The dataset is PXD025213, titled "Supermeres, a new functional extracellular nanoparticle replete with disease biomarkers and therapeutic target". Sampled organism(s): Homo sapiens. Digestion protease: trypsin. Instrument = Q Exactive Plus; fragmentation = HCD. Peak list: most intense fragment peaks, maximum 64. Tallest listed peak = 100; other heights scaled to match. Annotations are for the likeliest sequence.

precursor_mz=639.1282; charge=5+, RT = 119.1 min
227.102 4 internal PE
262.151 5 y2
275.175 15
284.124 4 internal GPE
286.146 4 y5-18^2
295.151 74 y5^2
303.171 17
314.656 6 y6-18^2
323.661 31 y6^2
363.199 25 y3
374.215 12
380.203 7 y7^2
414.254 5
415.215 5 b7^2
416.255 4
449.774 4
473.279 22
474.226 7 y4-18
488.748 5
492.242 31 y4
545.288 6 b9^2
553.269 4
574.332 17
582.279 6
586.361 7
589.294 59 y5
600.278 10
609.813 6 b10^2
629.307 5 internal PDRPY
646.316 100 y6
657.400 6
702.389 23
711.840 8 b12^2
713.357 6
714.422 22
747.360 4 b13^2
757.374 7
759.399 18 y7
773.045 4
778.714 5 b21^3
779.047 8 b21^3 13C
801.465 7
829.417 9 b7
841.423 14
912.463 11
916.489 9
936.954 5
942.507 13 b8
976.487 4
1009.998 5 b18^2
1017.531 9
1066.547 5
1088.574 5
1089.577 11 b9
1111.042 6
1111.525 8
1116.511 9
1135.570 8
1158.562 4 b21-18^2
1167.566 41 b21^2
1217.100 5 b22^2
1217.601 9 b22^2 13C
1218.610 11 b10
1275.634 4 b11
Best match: IPDRPYSLFEGM[+15.9949]AGAIHFLSDVLGPETSR
Confidence: 99%
Competing matches: n/a
Modifications: oxidation on M12; Calculated monoisotopic mass: 3190.5757 Da; Precursor mass error: +9.0 ppm; Matched intensity: 64%; Bonds covered: 15 of 28; From protein: LanC-like protein 2 (LANCL2, Q9NS86); Protein positions: 410-438; Species: Homo sapiens; Precursor neutral mass: 3190.605 Da; Order not shown by the fragments: I1-S7, G14-F18, L19-D21, S28-R29